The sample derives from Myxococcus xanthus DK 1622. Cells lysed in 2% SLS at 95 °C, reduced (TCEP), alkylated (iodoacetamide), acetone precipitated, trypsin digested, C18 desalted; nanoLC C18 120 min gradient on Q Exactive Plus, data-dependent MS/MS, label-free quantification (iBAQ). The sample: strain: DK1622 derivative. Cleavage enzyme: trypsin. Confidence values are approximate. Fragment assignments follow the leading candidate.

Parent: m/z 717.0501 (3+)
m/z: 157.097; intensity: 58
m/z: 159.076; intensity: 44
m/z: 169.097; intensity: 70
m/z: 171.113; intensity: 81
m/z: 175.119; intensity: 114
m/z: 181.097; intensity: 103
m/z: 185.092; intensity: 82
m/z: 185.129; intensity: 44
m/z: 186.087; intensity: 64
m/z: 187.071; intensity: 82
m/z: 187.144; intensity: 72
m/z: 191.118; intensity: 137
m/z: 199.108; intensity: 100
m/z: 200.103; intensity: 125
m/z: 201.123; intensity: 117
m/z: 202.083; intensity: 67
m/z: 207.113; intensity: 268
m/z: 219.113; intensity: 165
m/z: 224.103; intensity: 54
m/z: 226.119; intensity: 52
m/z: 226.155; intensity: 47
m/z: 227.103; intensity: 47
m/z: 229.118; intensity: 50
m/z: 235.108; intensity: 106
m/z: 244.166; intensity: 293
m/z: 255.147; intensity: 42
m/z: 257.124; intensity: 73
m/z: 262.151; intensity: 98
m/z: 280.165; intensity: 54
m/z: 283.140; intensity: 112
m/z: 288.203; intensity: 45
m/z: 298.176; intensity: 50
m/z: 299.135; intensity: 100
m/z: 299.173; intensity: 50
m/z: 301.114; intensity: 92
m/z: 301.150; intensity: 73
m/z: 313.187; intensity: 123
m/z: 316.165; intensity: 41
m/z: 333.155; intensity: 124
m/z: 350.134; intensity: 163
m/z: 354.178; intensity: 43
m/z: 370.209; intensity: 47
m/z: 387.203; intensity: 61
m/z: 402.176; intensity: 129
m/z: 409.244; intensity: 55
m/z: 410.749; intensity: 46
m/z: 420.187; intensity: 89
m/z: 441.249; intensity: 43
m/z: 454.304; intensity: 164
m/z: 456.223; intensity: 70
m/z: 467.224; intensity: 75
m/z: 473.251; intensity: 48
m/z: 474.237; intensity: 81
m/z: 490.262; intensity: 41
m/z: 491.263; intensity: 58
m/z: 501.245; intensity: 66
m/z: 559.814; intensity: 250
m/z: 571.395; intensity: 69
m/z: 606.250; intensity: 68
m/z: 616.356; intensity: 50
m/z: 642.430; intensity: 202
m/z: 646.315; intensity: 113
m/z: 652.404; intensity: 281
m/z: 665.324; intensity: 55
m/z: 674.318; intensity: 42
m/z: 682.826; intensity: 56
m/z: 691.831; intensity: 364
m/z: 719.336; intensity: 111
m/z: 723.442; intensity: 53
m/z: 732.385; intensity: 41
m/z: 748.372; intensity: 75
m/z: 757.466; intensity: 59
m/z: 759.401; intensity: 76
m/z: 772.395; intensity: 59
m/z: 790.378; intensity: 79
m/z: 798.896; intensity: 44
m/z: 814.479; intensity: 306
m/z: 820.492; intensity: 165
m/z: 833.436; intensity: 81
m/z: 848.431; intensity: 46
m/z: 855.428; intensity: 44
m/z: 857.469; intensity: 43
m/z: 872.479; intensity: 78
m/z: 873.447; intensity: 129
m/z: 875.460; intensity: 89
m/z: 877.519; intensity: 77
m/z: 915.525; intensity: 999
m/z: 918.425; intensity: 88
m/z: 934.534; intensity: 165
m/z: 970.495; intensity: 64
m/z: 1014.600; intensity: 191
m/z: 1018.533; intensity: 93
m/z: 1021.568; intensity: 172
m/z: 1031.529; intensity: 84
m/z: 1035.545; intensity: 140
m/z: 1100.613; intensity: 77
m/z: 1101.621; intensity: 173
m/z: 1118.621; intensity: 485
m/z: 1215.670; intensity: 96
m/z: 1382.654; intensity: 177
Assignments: 244.166 (y2 +PK), 454.304 (y4 +PL), 652.404 (y6 +PT), 723.442 (y7 +A), 820.492 (y8 +P), 410.749 (y8++), 877.519 (y9 +G), 934.534 (y10 +G), 1021.568 (y11 +S), 1118.621 (y12 +P), 559.814 (y12++), 616.356 (y13++ +L), 235.108 (b2 +AY), 350.134 (b3 +D), 606.250 (b6 +AGQ), 719.336 (b7 +L), 790.378 (b8 +A), 918.425 (b9 +Q), 226.155 (y2-H2O), 1100.613 (y12-H2O), 207.113 (a2), 202.083 (internal-SGG), 226.119 (internal-GPA), 257.124 (internal-AGQ), 280.165 (internal-LPS-H2O), 283.140 (internal-GGPA), 298.176 (internal-LPS), 299.135 (internal-PSGG), 299.173 (internal-GQL), 313.187 (internal-QLA), 370.209 (internal-AGQL), 409.244 (internal-PTPL), 441.249 (internal-QLAQ), 467.224 (internal-PSGGPA)
Best match: AYDAGQLAQLPSGGPAPTPLPK 0.99
Monoisotopic mass: 2148.1215 Da | Error: +3.2 ppm | Cleavages seen: 15 of 21 | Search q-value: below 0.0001 | Taxon: Myxococcus xanthus